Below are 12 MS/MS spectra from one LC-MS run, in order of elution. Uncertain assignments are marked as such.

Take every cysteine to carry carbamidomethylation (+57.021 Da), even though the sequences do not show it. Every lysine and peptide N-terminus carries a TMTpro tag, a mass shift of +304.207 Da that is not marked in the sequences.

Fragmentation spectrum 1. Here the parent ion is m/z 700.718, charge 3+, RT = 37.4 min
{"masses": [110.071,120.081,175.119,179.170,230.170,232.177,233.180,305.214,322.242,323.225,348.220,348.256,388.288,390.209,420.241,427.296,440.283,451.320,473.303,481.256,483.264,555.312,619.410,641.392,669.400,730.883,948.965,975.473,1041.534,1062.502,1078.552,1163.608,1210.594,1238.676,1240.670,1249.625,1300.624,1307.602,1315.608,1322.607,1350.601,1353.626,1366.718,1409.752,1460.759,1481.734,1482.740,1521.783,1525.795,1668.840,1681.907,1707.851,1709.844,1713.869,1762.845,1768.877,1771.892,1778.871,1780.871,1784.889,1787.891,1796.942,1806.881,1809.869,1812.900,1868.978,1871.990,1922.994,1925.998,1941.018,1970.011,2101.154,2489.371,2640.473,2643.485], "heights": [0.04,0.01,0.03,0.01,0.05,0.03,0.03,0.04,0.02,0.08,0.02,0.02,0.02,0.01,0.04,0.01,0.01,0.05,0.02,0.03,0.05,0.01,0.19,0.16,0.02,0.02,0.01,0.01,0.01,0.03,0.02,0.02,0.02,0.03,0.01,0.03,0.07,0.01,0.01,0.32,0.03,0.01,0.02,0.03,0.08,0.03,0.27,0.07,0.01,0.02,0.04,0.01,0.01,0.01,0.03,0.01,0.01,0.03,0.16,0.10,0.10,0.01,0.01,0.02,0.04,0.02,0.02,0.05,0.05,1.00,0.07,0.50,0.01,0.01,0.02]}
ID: DYKAEEDPAK and a sodium ion in place of a proton (+21.982 Da), position not fixed by the fragments
How sure: very low, 35%
Peak labels:
y_3	619.410
y_1	451.320
whole tag	305.214
b_1	420.241
b_7	1481.734
b_6	1366.718
a_2	555.312

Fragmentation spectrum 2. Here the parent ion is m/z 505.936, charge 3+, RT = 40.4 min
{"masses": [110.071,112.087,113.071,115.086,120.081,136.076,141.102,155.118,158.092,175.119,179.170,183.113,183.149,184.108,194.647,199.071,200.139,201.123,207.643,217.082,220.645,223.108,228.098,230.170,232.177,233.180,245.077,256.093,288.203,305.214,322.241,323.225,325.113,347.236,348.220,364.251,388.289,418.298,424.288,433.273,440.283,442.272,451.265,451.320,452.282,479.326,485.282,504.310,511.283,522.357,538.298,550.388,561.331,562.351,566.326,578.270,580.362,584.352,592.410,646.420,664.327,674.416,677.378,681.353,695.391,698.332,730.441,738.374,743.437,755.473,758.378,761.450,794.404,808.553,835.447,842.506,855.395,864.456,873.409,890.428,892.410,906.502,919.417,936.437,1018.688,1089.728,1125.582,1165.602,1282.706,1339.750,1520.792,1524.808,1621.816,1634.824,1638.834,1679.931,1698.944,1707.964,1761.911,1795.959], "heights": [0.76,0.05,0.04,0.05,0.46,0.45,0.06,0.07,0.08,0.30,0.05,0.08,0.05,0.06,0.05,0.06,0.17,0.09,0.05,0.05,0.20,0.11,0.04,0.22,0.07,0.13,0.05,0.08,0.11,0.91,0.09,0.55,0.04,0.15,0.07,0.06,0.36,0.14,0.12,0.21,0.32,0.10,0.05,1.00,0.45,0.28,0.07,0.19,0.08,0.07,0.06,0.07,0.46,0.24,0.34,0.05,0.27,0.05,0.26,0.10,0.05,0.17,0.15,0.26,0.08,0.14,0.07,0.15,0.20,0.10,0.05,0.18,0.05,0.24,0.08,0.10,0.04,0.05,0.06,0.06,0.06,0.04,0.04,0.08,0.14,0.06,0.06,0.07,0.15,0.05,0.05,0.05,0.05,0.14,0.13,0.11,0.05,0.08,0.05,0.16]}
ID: FNDGT[Dehydrated]DEK
How sure: medium, 75%
Runners-up: FNDGTD[Dehydrated]EK, very low, 15%
Peak labels for the leading candidate:
y_1	451.320
whole tag	305.214
imm F	120.081
b_1	452.282
b_2	566.326
y_2	580.362
b_3	681.353
y_2-H2O	562.351
b_4	738.374
y_3-H2O	677.378
a_1	424.288
internal-DGT[Dehydrated]	256.093
y_3	695.391
b_6	936.437
y_5	835.447
b_3-NH3	664.327
b_6-NH3	919.417

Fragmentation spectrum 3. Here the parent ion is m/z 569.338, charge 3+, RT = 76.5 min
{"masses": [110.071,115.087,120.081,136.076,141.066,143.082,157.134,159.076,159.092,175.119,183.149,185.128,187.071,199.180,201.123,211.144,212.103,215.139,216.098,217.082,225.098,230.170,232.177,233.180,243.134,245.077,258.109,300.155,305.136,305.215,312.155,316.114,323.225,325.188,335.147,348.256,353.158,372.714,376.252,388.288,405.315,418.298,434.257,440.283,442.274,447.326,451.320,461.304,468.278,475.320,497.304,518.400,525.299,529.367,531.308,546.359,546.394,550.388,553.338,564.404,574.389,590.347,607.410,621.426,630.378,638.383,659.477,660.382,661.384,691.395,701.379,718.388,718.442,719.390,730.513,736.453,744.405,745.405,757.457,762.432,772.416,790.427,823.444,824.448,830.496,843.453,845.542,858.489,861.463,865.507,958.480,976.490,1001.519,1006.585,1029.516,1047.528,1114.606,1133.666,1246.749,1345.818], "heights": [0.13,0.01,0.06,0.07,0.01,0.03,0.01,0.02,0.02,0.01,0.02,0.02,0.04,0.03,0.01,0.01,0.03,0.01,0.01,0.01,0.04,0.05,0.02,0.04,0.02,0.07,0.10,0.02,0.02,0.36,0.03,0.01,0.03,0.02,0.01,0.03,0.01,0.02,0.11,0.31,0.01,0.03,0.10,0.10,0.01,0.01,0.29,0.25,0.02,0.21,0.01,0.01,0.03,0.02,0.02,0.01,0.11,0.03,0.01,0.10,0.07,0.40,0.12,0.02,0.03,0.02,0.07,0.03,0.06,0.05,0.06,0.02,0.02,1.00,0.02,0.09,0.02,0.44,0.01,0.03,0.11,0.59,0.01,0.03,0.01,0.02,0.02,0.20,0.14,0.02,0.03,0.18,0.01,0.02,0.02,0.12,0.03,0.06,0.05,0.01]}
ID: unidentified

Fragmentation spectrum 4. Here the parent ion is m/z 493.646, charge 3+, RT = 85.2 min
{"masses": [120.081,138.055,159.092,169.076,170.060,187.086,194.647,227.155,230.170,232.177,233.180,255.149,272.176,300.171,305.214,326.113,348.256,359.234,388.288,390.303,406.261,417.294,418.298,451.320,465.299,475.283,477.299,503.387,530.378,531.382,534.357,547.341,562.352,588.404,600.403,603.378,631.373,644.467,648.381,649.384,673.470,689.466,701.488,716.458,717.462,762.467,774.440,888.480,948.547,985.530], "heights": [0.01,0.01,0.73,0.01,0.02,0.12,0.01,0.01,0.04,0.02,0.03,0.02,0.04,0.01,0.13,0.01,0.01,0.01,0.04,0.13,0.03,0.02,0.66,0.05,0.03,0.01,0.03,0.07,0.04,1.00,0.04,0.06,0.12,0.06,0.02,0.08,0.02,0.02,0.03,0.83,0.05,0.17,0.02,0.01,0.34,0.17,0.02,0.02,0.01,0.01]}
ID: LLWIDT[Dehydrated]K
How sure: medium, 70%
Runners-up: LLWID[Dehydrated]TK, very low, 20%
Peak labels for the leading candidate:
b_2	531.382
y_3	649.384
imm W	159.092
b_1	418.298
b_3	717.462
a_3	689.466
y_4	762.467
a_1	390.303
whole tag	305.214
a_2	503.387
y_1	451.320
internal-LW-CO	272.176
y_2	534.357
y_3-H2O	631.373
internal-LW	300.171
y_5	948.547

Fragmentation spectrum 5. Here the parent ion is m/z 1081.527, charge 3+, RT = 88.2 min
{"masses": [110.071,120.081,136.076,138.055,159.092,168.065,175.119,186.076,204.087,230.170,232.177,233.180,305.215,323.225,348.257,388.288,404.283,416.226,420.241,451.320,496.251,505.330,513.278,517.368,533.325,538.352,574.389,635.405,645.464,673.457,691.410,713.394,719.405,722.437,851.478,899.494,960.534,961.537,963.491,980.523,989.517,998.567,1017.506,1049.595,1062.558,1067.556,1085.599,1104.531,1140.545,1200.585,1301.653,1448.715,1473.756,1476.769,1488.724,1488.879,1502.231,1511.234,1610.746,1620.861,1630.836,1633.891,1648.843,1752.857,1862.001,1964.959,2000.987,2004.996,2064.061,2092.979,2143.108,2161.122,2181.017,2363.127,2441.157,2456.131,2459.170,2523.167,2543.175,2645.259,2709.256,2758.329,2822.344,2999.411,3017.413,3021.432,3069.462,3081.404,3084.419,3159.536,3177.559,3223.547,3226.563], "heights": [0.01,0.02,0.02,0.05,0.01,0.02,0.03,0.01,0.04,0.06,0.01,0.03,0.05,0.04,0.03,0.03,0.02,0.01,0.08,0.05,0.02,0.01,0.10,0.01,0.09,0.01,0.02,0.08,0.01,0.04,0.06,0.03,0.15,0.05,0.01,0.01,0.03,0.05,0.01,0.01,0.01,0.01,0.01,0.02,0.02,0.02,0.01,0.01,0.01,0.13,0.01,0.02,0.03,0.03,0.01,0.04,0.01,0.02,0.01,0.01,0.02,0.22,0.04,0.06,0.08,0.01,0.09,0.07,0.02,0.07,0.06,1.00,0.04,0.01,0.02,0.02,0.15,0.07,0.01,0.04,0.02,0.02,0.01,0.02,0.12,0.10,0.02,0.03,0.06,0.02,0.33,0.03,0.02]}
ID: DLWPM[Oxidation]VSPEDTQSLSFSEESPSK, carrying a sodium ion in place of a proton (+21.982 Da) at an undetermined site
How sure: fairly high, 85%
Runners-up: DLWP[Oxidation]MVSPEDTQSLSFSEESPSK plus a sodium ion in place of a proton (+21.982 Da), site not determined, very low, 5%
Peak labels for the leading candidate:
b_3	719.405
b_2	533.325
b_1	420.241
y_3	635.405
a_3	691.410
y_1	451.320
whole tag	305.215
y_4	722.437
y_17	2181.017
y_7	1067.556
imm F	120.081
b_6	1062.558
y_5	851.478
b_15-CH4SO	1964.959
imm W	159.092
y_6	980.523
b_5	963.491
y_2	538.352
a_2	505.330
b_6-CH4SO	998.567
y_19-CH4SO	2363.127
b_5-CH4SO	899.494
y_9	1301.653
y_18++	1140.545
b_7-CH4SO	1085.599

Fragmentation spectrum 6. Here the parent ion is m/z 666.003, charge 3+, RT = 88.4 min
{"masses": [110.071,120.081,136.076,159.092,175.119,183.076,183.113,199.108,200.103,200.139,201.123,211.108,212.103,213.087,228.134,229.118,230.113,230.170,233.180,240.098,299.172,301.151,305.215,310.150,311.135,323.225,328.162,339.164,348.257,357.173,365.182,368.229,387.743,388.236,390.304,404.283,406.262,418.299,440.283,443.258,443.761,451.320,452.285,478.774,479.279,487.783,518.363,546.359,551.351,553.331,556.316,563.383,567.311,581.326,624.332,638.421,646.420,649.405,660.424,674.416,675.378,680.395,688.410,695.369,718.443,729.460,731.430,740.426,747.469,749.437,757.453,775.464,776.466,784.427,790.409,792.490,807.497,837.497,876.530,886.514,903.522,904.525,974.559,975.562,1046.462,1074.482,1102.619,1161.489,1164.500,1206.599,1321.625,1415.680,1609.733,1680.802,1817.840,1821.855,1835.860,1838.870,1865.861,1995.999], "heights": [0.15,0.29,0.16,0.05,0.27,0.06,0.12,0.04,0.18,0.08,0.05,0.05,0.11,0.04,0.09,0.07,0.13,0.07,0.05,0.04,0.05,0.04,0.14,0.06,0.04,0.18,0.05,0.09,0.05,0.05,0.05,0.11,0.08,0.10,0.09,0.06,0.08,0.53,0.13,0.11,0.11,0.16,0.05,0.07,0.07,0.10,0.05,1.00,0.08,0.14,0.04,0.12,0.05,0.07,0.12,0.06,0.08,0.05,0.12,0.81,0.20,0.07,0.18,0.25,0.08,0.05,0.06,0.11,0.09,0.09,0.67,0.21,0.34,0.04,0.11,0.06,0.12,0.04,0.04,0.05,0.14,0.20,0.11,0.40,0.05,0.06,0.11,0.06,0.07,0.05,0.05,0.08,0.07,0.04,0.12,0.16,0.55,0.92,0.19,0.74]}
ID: FEVIEFDDGSGSVLR with a sodium ion in place of a proton (+21.982 Da) (unlocalised)
How sure: low, 40%
Peak labels:
parent	1995.999
imm F	120.081
y_1	175.119
b_4-H2O	775.464
y_7	675.378
a_2	553.331
whole tag	305.215
y_8	790.409
y_13	1415.680
b_2	581.326
b_3	680.395
b_12	1609.733
y_10	1074.482
b_8	1321.625
b_1	452.285
b_7	1206.599

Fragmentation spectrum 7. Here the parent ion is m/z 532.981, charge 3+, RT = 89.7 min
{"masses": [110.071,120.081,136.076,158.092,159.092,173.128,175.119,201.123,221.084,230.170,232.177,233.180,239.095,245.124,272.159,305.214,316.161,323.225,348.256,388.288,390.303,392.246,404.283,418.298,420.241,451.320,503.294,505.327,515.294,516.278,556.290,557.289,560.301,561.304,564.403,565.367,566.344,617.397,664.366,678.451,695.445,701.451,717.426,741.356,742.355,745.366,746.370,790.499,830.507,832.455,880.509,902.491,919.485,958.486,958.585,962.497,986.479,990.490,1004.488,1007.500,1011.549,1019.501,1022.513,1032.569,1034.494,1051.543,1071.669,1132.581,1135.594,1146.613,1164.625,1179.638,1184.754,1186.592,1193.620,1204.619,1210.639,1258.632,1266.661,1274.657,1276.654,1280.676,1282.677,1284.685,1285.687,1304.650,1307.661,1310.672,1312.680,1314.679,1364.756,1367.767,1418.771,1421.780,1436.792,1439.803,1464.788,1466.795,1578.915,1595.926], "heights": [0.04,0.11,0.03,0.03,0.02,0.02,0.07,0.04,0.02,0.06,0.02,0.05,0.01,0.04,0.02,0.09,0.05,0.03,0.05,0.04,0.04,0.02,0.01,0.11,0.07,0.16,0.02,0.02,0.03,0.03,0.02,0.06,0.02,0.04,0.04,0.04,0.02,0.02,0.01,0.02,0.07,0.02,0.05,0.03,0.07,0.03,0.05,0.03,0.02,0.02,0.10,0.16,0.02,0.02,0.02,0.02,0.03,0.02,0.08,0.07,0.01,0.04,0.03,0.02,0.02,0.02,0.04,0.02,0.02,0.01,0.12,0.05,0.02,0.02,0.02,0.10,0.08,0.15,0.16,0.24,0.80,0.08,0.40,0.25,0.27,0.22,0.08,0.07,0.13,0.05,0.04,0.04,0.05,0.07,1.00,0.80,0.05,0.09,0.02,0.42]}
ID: LFLSDMIK plus a sodium ion in place of a proton (+21.982 Da), site not determined
How sure: low, 40%
Peak labels:
y_1	451.320
b_5	902.491
b_1	418.298
imm F	120.081
whole tag	305.214
y_3	695.445
y_7	1179.638
y_2	564.403
a_1	390.303
b_2	565.367
y_5	919.485
b_3	678.451
y_4	832.455
y_6	1032.569
b_7	1146.613

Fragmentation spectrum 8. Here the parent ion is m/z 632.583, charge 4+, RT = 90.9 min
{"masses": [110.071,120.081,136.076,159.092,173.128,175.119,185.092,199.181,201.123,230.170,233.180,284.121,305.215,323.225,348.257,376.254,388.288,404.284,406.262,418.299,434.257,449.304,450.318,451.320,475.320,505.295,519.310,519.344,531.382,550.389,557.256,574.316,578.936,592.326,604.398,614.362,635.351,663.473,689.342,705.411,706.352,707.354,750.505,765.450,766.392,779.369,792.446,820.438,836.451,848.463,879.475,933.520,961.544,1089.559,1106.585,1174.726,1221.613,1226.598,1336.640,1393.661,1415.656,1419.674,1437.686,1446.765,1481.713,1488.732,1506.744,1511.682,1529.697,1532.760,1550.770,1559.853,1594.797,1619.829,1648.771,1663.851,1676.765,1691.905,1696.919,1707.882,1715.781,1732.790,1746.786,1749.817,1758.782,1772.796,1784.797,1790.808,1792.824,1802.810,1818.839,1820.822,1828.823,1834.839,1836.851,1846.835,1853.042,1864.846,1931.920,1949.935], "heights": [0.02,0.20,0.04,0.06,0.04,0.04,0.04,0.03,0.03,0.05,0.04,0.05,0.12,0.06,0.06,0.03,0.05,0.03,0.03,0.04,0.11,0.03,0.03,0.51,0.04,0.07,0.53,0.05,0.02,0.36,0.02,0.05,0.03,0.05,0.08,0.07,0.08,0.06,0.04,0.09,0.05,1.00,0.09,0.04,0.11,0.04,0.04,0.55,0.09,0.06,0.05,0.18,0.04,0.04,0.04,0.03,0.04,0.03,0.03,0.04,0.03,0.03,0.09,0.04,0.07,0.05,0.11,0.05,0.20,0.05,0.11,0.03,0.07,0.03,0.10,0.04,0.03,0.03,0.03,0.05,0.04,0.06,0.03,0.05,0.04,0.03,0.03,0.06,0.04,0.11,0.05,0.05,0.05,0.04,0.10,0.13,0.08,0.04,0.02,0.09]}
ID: EASDIILTDDNFTSIVK with a calcium ion in place of two protons (+37.947 Da) (unlocalised)
How sure: fairly high, 90%
Peak labels:
b_4	707.354
b_5	820.438
y_1	451.320
y_2	550.389
b_11	1529.697
imm F	120.081
b_6	933.520
b_14-H2O	1846.835
whole tag	305.215
b_1	434.257
a_12	1648.771
a_14	1836.851
y_4	750.505
y_10	1481.713
y_11	1594.797
b_2	505.295
y_3	663.473
y_12	1707.882
b_3-H2O	574.316
b_3	592.326
b_11-H2O	1511.682
internal-SI-CO	173.128
b_14	1864.846
a_5	792.446
b_4-H2O	689.342
b_10	1415.656
internal-SI	201.123
b_12	1676.765
a_1	406.262

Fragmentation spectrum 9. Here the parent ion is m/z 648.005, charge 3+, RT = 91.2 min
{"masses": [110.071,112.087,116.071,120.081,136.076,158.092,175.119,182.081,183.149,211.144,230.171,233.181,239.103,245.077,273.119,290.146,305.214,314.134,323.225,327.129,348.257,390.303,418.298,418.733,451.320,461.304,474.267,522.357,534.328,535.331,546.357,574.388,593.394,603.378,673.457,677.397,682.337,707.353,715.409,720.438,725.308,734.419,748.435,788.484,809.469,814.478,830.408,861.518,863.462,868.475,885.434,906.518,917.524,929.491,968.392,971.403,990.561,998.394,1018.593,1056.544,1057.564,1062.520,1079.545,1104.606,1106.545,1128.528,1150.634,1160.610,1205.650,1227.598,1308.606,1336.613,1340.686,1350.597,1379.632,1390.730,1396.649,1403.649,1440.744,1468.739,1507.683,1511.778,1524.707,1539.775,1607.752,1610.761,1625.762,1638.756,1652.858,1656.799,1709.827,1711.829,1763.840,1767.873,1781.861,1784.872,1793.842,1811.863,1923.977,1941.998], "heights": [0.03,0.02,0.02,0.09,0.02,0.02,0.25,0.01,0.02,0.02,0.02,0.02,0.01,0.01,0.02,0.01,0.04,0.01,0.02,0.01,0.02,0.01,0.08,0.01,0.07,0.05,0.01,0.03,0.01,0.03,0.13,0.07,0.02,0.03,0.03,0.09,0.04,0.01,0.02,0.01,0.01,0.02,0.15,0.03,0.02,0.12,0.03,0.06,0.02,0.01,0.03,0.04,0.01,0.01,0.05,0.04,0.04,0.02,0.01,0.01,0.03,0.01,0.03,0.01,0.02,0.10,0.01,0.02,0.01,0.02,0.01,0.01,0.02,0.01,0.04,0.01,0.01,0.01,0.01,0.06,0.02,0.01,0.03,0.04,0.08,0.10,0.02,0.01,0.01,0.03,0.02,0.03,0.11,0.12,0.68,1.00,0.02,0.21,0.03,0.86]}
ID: LQGMEQDVLQAIDR with a sodium ion in place of a proton (+21.982 Da) (unlocalised)
How sure: fairly high, 90%
Peak labels:
parent	1941.998
y_1	175.119
b_2	546.357
b_13	1767.873
y_7	814.478
b_7	1128.528
b_1	418.298
b_10	1468.739
y_12-NH3	1379.632
b_11	1539.775
whole tag	305.214
y_13	1524.707
y_9	1057.564
b_3	603.378
y_13-NH3	1507.683
b_9	1340.686
y_6	715.409
y_2-NH3	273.119
b_8	1227.598
imm R-NH3	112.087
y_1-NH3	158.092
b_4	734.419
y_4	474.267
a_10	1440.744
a_1	390.303
y_2	290.146
a_11	1511.778
b_12	1652.858
y_12	1396.649

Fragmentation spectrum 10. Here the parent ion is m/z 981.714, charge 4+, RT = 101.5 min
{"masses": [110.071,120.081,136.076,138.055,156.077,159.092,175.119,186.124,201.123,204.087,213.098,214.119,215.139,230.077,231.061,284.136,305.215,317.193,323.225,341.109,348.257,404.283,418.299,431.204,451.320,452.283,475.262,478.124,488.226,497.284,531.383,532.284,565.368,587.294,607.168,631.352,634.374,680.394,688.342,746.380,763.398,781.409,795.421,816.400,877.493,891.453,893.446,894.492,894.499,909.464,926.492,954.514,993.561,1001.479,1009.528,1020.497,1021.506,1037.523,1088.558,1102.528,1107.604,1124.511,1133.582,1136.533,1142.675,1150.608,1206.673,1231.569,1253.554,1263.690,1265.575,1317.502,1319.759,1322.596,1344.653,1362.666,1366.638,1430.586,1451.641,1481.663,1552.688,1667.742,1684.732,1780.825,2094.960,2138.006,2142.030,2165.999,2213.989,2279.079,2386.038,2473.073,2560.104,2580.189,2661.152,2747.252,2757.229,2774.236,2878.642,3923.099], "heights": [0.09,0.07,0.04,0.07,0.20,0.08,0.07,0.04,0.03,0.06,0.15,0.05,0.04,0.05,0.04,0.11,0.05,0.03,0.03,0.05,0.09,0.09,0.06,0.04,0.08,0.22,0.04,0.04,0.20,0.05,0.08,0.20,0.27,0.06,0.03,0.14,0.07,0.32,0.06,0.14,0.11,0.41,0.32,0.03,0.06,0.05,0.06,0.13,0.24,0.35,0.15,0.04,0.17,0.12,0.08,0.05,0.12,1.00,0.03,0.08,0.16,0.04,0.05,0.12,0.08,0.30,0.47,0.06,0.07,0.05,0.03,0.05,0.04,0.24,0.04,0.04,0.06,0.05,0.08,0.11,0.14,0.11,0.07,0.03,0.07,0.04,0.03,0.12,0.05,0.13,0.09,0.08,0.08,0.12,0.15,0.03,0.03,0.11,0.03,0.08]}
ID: VTEM[Oxidation]LVNVLSICSDDELMTEGEDQFDVGSAAAR picked at isotope +2
How sure: high, 99%
Matched intensity: 31% | From protein: Serine/threonine-protein phosphatase 2B catalytic subunit beta isoform (Ppp3cb, P20651) | Organism: Rattus norvegicus
Peak labels:
b_8	1206.673
b_4	781.409
y_13	1322.596
y_6	532.284
b_6	993.561
b_7	1107.604
y_7	631.352
y_8	746.380
y_15	1552.688
b_5	894.492
y_11	1136.533
y_10	1021.506
b_4-H2O	763.398
b_1	404.283
b_8-CH4SO	1142.675
y_14	1451.641
y_1	175.119
b_3	634.374
imm F	120.081
y_9	893.446
whole tag	305.215
internal-AAA	214.119
b_9	1319.759
y_5	475.262
internal-CSDD	478.124
y_12	1265.575
y_3	317.193

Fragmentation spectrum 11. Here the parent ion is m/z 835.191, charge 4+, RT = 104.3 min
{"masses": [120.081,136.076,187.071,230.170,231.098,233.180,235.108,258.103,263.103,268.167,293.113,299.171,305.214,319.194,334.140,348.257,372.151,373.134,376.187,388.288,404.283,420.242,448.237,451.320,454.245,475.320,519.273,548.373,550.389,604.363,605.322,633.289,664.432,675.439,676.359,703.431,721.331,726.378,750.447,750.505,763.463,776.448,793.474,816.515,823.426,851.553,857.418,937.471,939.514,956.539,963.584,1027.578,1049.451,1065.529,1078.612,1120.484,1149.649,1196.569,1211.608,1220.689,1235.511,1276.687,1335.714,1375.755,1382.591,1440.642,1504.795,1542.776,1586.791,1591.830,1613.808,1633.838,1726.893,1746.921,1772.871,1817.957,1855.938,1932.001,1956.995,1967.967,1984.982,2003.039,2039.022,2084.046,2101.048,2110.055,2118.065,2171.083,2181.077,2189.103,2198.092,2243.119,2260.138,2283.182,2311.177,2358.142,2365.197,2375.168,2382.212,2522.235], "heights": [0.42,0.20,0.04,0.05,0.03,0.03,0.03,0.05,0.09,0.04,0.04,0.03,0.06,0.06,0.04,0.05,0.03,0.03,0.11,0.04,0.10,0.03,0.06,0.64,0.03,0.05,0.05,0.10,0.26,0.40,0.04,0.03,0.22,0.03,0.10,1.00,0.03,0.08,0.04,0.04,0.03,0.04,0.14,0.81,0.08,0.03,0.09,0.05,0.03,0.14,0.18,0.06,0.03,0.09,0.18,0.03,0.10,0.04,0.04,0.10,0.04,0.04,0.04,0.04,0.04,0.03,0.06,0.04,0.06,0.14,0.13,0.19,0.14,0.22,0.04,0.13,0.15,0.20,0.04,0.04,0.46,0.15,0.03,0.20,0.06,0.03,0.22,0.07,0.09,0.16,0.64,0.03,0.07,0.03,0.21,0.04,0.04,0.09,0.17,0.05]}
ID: VAEVLFDAADANAIEEVNLAYENVK with a sodium ion in place of a proton (+21.982 Da); the site is not settled
How sure: fairly high, 90%
Peak labels:
b_4	703.431
b_5	816.515
b_18	2198.092
y_1	451.320
b_16	1984.982
imm F	120.081
b_3	604.363
y_2	550.389
y_12	1746.921
y_16	2118.065
y_3	664.432
b_19	2311.177
y_14	1932.001
b_17	2084.046
imm Y	136.076
y_11	1633.838
b_7	1078.612
b_6	963.584
b_20	2382.212
y_17	2189.103
b_15	1855.938
y_15	2003.039
y_5	956.539
y_4	793.474
b_13	1591.830
y_13	1817.957
internal-LFD	376.187
b_8	1149.649
b_9	1220.689
b_1	404.283
b_18-NH3	2181.077
y_19	2375.168
internal-FD	263.103
y_18	2260.138
y_17-H2O	2171.083
y_16-NH3	2101.048
whole tag	305.214
y_6	1027.578
b_2	475.320
y_20	2522.235
internal-FDA	334.140
b_10	1335.714
b_16-NH3	1967.967
a_16	1956.995
y_4-NH3	776.448
b_20-NH3	2365.197
internal-DA	187.071
internal-YE	293.113
y_19-NH3	2358.142
internal-AY	235.108
a_19	2283.182
y_18-NH3	2243.119
y_5-NH3	939.514
a_4	675.439
internal-NAI	299.171
internal-ADAN	372.151
internal-DAAD	373.134

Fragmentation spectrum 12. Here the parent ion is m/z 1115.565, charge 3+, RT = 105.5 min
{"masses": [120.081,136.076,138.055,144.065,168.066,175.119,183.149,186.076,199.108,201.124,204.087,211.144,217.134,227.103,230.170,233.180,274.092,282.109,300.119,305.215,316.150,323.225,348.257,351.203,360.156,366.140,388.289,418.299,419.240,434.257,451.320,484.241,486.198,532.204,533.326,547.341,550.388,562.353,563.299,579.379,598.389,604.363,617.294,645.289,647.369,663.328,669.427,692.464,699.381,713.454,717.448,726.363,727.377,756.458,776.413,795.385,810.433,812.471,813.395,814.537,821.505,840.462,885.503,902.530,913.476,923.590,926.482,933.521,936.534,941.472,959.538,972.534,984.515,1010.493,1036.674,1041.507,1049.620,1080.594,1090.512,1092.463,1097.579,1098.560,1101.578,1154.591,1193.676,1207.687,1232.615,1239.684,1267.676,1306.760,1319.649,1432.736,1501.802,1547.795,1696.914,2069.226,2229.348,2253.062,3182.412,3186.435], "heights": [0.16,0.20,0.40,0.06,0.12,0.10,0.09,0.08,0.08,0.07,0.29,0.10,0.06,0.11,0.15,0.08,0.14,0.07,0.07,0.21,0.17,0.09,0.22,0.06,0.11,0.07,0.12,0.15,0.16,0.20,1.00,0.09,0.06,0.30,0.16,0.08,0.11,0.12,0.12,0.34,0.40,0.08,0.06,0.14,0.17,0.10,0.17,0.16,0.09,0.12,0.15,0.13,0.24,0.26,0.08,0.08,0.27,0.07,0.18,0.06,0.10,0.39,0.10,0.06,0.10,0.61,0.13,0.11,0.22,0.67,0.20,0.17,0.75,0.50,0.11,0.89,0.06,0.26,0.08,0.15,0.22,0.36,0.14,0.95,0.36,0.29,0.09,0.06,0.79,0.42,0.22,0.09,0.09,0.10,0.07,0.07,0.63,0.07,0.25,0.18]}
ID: EEYSLDLIPFDGDLLSMESESAFK picked at isotope +1
How sure: high, 99%
Matched intensity: 36% | From protein: Vacuolar protein sorting-associated protein 33A (Vps33a, Q63615) | Organism: Rattus norvegicus
Peak labels:
y_1	451.320
b_7	1154.591
b_6	1041.507
b_8	1267.676
y_2	598.389
internal-PFDGD	532.204
y_4	756.458
y_9	1319.649
whole tag	305.215
b_1	434.257
imm Y	136.076
b_4	813.395
y_6	972.534
internal-SLD	316.150
y_3	669.427
imm F	120.081
internal-PFDGDL	645.289
y_7	1101.578
b_5	926.482
b_3	726.363
b_2	563.299
internal-PFD	360.156
y_5	885.503
y_10	1432.736
y_8	1232.615
b_4-H2O	795.385
a_8	1239.684

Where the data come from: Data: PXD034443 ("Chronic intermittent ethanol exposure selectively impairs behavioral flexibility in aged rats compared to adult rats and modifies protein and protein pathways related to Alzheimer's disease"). The sample under study is from Rattus norvegicus. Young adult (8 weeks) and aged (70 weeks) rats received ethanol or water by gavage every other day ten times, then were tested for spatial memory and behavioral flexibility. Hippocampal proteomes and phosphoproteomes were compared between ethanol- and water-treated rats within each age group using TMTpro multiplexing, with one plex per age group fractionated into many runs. Conditions of this sample: material: hippocampus; time: aged (70 weeks old at start); tmt mix: ethanol gavage and water gavage rats; fraction: 20. The enzyme used for digestion was trypsin. Tandem mass spectra were obtained on Q Exactive HF.